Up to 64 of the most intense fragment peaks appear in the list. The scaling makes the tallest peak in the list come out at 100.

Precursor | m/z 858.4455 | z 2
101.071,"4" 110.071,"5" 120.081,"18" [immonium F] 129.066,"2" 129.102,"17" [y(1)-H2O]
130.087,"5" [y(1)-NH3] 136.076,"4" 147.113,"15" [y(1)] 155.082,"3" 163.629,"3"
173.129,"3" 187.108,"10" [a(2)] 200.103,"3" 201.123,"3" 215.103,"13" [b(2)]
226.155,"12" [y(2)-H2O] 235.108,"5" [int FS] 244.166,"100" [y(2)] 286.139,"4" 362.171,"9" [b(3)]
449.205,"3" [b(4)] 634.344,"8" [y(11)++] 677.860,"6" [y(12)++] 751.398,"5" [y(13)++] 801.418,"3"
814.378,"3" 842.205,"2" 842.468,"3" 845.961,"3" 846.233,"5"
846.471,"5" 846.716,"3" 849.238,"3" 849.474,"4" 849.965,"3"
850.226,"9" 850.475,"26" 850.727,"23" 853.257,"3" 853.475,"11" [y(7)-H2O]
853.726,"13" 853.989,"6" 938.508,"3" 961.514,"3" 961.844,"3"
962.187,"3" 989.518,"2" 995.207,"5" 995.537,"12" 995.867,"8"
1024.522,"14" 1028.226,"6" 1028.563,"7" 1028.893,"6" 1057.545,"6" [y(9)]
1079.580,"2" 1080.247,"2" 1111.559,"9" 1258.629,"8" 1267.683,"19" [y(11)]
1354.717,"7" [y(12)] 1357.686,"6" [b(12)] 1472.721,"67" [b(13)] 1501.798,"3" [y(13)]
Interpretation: DVFSPIGERLGWDPK
Confidence: 99%
Chemical formula: C79H118N20O23; Calculated mass: 1714.8679 Da; Mass error: +5.0 ppm; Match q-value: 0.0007

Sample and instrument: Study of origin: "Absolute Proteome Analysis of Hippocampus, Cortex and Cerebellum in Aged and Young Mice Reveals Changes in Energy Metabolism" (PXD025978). Origin (species): Mus musculus. Conditions of this sample: strain: C57BL/10J; extract: SDS lysate, MED FASP LysC and trypsin digest. The proteins had been digested by trypsin. Fragmentation was carried out by HCD, with Q Exactive HF as the instrument.